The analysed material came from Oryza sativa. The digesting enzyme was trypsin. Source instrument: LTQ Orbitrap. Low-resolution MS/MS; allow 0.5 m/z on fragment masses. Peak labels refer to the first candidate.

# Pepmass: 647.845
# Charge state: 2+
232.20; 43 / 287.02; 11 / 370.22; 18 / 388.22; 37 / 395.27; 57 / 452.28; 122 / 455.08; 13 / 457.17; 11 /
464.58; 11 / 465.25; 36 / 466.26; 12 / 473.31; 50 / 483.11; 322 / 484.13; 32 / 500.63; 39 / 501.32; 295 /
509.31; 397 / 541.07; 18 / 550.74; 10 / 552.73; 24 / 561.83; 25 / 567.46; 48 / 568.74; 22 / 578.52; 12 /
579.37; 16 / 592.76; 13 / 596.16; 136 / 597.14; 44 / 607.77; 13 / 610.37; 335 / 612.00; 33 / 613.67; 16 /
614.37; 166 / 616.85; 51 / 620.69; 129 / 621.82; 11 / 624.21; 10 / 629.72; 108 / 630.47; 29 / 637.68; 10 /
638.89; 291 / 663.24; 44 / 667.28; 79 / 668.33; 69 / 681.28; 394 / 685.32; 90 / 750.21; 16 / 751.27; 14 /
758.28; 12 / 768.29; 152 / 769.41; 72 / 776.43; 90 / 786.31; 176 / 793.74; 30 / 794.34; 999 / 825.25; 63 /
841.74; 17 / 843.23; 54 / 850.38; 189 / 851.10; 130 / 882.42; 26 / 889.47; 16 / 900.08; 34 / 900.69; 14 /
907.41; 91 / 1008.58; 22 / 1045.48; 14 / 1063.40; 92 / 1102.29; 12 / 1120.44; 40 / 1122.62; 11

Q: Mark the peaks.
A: y2 at 232.20 | y3 at 395.27 | y4 at 452.28 | y5 at 509.31 | y6 at 610.37 | y7 at 681.28 | y8 at 794.34 | y9 at 907.41 | y10 at 1008.58 | y11(2+) at 561.83 | b4 at 388.22 | b5 at 501.32 | b6 at 614.37 | b7 at 685.32 | b8 at 786.31 | b11 at 1063.40 | b12 at 1120.44 | y7-18 at 663.24 | y8-18 at 776.43 | b5-18 at 483.11 | b6-18 at 596.16 | b7-18 at 667.28 | b8-18 at 768.29 | b10-18 at 882.42 | a5 at 473.31 | parent-18(2+) at 638.89 | b6-18 13C at 597.14

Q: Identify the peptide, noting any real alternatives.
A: ATNTILATGGYGR
Confidence in the match: almost certain, 99%

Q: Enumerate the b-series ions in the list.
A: b4, b5, b6, b7, b8, b11 and b12.